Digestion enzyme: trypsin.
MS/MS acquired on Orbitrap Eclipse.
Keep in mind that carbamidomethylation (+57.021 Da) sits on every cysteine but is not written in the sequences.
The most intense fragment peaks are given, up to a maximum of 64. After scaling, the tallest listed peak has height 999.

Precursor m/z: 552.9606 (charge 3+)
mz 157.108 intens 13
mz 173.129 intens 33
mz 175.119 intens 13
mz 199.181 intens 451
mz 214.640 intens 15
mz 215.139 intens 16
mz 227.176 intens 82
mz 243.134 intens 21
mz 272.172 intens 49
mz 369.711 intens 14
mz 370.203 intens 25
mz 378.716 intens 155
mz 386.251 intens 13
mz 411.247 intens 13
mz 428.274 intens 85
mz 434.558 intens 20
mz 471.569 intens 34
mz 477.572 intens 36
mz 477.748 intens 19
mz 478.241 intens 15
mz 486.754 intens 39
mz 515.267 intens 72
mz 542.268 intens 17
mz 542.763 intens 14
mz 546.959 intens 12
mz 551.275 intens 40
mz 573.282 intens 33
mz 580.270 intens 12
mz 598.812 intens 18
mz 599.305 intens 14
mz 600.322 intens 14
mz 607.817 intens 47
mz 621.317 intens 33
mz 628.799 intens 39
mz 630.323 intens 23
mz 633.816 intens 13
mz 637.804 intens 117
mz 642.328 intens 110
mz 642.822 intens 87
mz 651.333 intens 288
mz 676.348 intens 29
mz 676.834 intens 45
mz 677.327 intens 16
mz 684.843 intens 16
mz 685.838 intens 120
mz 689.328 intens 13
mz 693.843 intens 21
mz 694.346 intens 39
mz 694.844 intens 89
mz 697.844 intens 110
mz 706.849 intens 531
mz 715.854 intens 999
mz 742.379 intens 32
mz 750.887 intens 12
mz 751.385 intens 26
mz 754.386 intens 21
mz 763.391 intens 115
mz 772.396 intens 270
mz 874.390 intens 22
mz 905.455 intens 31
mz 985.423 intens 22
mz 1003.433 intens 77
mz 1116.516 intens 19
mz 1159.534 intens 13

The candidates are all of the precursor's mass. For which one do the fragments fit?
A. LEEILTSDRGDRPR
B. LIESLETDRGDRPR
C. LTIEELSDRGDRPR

Answer B: LIESLETDRGDRPR.

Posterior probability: 0.99
Peak assignments:
- 175.119: y1
- 272.172: y2
- 428.274: y3
- 214.640: y3^2
- 600.322: y5
- 378.716: y6^2
- 486.754: y8^2
- 551.275: y9^2
- 607.817: y10^2
- 651.333: y11^2
- 434.558: y11^3
- 715.854: y12^2
- 477.572: y12^3
- 772.396: y13^2
- 515.267: y13^3
- 227.176: b2
- 157.108: y1-H2O
- 411.247: y3-NH3
- 369.711: y6-H2O^2
- 370.203: y6-NH3^2
- 477.748: y8-H2O^2
- 478.241: y8-NH3^2
- 542.268: y9-H2O^2
- 542.763: y9-NH3^2
- 598.812: y10-H2O^2
- 599.305: y10-NH3^2
- 642.328: y11-H2O^2
- 642.822: y11-NH3^2
- 706.849: y12-H2O^2
- 763.391: y13-H2O^2
- 684.843: b12-NH3^2
- 199.181: a2
- 546.959: precursor-H2O^3
- 215.139: internal IE-CO
- 243.134: internal IE